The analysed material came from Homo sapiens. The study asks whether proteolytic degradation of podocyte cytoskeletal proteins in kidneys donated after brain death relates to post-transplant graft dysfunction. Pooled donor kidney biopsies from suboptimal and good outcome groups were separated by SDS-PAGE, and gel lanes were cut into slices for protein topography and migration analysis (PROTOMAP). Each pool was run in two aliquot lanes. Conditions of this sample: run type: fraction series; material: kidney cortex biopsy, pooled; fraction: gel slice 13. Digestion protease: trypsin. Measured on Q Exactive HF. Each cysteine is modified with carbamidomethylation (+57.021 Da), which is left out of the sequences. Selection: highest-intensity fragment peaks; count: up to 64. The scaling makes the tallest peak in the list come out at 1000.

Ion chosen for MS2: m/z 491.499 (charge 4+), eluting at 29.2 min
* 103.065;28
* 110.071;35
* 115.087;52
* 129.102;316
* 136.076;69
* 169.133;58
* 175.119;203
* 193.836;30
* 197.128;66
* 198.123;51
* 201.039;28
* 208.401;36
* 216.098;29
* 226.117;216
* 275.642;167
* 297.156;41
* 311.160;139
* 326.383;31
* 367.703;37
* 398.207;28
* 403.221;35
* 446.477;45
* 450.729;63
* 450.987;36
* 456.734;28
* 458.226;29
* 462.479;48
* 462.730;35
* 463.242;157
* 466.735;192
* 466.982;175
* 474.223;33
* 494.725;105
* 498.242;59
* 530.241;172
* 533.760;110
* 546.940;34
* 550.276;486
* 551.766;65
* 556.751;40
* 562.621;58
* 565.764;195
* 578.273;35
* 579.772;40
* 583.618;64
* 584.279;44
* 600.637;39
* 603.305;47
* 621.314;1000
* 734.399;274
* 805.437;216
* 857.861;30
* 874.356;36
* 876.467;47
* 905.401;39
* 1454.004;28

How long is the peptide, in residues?
The peptide is 18 residues long.

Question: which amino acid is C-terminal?
Arginine (R).

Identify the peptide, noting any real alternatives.
VPQATKAEM[+15.9949]DAAIASCKR 0.99

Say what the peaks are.
a2 169.133 | y1 175.119 | b2 197.128 | internal PQ-CO 198.123 | internal PQ 226.117 | y4 2+ 275.642 | internal PQA 297.156 | y5 2+ 311.160 | y6 2+ 367.703 | y7 2+ 403.221 | y3 463.242 | y17 4+ 466.735 | y17 4+ M+1 466.982 | y15 3+ 546.940 | y4 550.276 | b11 2+ 579.772 | y5-H2O 603.305 | y5 621.314 | y6 734.399 | y7 805.437 | y8 876.467